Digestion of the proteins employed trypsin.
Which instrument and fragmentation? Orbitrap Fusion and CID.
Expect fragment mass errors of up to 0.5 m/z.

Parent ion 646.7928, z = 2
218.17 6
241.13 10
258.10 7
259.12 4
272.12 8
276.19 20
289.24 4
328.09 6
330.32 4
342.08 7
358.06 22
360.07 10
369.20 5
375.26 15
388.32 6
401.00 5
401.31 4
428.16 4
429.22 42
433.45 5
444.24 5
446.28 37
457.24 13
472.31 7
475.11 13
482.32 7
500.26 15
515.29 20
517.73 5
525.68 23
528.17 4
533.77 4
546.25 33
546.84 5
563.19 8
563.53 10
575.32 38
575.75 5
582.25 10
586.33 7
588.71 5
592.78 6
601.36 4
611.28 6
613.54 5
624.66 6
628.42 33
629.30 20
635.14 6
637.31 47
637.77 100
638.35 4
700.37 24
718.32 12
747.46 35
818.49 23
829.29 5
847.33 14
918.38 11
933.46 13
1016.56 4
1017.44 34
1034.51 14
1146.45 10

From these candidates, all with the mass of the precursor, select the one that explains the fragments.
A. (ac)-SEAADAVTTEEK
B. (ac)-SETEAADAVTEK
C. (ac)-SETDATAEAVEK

C fits best. Matched b and y ions per candidate: 11 for A, 10 for B and 19 for C.

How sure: high
Peak labels: 241.13 b2-H2O, 258.10 y2-H2O, 276.19 y2, 342.08 b3-H2O, 360.07 b3, 375.26 y3, 428.16 y4-H2O, 429.22 y4-NH3, 446.28 y4, 457.24 b4-H2O, 475.11 b4, 517.73 y10 2+, 528.17 b5-H2O, 546.25 b5, 575.32 y5, 582.25 y11 2+, 637.77 parent-H2O 2+, 700.37 b7-H2O, 718.32 b7, 747.46 y7, 818.49 y8, 829.29 b8-H2O, 847.33 b8, 918.38 b9, 933.46 y9, 1016.56 y10-H2O, 1017.44 b10, 1034.51 y10, 1146.45 b11